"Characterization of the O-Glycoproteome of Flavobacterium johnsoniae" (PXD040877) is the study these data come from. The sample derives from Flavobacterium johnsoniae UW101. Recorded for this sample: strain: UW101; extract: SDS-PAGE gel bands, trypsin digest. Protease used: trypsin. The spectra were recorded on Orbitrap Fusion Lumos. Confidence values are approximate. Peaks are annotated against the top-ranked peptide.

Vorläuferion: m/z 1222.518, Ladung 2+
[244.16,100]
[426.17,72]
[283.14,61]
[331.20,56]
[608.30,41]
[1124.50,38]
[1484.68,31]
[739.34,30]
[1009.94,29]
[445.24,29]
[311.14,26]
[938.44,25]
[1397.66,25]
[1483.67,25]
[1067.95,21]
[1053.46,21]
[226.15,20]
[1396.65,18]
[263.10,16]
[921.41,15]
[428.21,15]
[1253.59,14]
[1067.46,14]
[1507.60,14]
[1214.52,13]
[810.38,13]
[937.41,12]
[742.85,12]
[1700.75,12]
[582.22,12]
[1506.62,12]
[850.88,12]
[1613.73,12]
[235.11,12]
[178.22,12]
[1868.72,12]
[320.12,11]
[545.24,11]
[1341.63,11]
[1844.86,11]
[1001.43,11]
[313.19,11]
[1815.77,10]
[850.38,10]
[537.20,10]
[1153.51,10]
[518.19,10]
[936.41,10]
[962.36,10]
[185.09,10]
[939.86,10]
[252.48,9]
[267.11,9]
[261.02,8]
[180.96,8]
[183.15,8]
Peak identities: 244.16 y2; 426.17 b3; 283.14 a2; 331.20 y3; 608.30 y5; 1124.50 y10; 1484.68 y14 M+1; 739.34 y6; 1009.94 y19²⁺; 445.24 y4; 311.14 b2; 938.44 y8; 1397.66 y13 M+1; 1483.67 y14; 1067.95 y20²⁺ M+1; 1053.46 y9; 226.15 y2-H2O; 1396.65 y13; 263.10 int(FD); 921.41 y8-NH3; 428.21 y4-NH3; 1067.46 y20²⁺; 810.38 y7; 850.88 y16²⁺ M+1; 235.11 int(FD-CO); 320.12 int(DFG); 1001.43 y19-NH3²⁺; 313.19 y3-H2O; 850.38 y16²⁺; 936.41 y18²⁺; 185.09 int(SP)
Best candidate: YFDFGDSESGSKADQAMYNSPK (very strong, 99%)
Modified residues: none
Chemical formula: C106H150N26O39S
Theoretical neutral mass: 2443.0274 Da
Backbone bonds with an ion: 15 of 21
Source protein: GldJ (gldJ, A5FJM9)
Location: 458-479